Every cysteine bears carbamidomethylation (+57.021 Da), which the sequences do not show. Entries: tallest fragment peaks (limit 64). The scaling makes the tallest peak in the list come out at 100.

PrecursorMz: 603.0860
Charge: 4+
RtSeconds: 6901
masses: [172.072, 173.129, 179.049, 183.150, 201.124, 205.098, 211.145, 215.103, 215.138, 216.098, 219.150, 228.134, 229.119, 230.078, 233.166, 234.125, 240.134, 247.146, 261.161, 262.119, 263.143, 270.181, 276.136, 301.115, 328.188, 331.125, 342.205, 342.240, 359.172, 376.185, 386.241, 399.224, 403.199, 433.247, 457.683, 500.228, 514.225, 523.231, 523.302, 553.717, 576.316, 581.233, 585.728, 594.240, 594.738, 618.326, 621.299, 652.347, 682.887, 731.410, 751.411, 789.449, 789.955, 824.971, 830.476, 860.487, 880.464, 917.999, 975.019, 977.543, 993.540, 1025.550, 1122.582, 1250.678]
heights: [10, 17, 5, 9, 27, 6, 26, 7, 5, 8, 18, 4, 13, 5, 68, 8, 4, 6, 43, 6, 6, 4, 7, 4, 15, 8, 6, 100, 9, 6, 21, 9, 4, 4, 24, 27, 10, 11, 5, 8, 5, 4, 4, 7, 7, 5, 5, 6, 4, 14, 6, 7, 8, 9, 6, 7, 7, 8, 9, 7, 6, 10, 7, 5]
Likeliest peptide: LFVTNDAATIIKELEVEHPAAK
Match confidence: confident
Mods: none | Precursor error: +8.2 ppm | Intensity explained: 38% | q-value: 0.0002 | Species: Nematostella vectensis | Observed mass: 2408.315 Da | Residues the ladder does not order: L1-F2, T9-I11, P19-K22
Interpreted peaks: 233.166 = a2, 261.161 = b2, 201.124 = y2-NH3, 386.241 = y4, 1025.550 = y19²⁺, 824.971 = y15²⁺, 975.019 = y18²⁺, 331.125 = int(TND), 789.955 = y14²⁺ isotope, 917.999 = y17²⁺, 789.449 = y14²⁺, 860.487 = y16²⁺, 880.464 = y8, 1122.582 = y10, 993.540 = y9, 652.347 = y6, 751.411 = y7, 342.205 = int(LEV), 523.302 = y5, 1250.678 = y11, 301.115 = int(NDA), 240.134 = int(PAA)

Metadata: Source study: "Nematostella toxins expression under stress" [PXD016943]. Sample from Nematostella vectensis. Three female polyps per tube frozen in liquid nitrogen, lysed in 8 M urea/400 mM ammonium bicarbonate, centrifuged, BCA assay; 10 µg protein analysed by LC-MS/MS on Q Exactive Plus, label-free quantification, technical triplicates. Conditions of this sample: material: whole polyps (3 females pooled); strain: North Carolina population; treatment: control (20 °C, normal conditions). Digested with trypsin. The peptide ions were fragmented by HCD.